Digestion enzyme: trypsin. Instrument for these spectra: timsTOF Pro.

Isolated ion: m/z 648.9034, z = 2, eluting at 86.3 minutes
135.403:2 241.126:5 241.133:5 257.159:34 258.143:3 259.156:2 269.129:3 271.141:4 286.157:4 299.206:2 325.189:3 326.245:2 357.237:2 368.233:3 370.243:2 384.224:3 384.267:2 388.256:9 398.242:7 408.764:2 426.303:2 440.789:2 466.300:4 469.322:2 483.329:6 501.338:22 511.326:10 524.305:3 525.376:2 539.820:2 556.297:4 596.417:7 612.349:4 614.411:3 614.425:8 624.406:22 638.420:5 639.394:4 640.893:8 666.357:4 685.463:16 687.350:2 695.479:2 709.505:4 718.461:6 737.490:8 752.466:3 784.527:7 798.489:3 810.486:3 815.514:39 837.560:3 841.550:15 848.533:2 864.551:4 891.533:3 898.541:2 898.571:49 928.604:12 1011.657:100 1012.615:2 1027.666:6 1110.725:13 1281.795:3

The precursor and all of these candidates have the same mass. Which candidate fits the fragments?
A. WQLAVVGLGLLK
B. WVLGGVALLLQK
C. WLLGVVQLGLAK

Option B: WVLGGVALLLQK.

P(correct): 99%
What each peak is: 257.159 y2-H2O, 258.143 y2-NH3, 286.157 b2, 370.243 y3-H2O, 388.256 y3, 483.329 y4-H2O, 501.338 y4, 612.349 b6, 614.425 y5, 685.463 y6, 784.527 y7, 841.550 y8, 898.571 y9, 1011.657 y10, 1110.725 y11